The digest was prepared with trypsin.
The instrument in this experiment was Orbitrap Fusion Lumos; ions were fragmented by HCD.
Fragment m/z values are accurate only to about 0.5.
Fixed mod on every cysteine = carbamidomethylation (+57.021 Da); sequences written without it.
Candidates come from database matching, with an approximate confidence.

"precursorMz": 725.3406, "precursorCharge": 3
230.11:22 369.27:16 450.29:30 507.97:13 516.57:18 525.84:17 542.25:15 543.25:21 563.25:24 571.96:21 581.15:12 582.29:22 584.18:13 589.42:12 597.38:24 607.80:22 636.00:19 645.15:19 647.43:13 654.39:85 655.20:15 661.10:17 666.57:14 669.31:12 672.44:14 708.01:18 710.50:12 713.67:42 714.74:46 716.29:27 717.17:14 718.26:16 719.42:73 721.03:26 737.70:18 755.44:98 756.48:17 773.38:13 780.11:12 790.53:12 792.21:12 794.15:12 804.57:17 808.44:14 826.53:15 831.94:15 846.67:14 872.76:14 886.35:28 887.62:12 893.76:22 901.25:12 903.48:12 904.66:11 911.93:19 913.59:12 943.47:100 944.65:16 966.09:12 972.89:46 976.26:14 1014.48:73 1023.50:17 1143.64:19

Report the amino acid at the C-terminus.
It is arginine (R).

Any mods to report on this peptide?
Negative.

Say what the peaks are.
* 230.11 = b2
* 450.29 = y4
* 507.97 = y10++ or b10-H2O++
* 542.25 = b5-H2O
* 543.25 = b5-NH3
* 571.96 = y11++ or b11-H2O++
* 581.15 = b11++
* 597.38 = y5
* 636.00 = b13-H2O++
* 645.15 = b13++
* 654.39 = y6
* 655.20 = y6 M+1
* 710.50 = b14++
* 719.42 = precursor-H2O+++
* 755.44 = y7
* 756.48 = y7 M+1
* 886.35 = y8
* 901.25 = y17++
* 943.47 = y9
* 944.65 = y9 M+1
* 972.89 = y19++
* 1014.48 = y10
* 1023.50 = y20++

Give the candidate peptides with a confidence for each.
1) QTSGWKEGASQAGMTGFGAFR: very high, 99%

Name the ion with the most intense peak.
m/z 943.47 = y9; the last 9 residues (GMTGFGAFR), charge 1+.